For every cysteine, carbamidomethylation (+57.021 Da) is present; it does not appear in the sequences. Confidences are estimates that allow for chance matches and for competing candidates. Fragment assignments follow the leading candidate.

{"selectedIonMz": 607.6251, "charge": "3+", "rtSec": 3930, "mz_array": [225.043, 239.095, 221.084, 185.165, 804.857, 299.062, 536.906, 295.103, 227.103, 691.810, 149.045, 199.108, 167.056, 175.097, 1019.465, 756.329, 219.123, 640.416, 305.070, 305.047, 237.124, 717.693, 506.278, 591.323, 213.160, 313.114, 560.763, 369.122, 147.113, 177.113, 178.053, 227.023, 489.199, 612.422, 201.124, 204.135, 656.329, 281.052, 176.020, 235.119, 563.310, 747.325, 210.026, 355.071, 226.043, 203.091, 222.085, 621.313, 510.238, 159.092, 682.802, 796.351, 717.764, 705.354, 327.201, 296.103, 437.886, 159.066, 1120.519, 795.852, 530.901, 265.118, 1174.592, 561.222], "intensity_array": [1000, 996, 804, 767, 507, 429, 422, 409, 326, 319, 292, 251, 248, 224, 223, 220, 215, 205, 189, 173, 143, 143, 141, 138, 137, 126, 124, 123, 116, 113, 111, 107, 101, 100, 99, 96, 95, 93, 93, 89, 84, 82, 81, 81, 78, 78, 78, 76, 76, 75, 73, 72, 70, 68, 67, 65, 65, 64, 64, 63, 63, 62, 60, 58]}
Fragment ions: no ion series assigned
Possible identities: no confident match

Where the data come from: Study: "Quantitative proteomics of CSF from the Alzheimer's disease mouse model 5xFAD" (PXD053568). Source organism: Mus musculus. Conditions of this sample: material: cerebrospinal fluid. Cleaved with trypsin. The peptide ions were fragmented by HCD; the mass spectrometer was Q Exactive HF.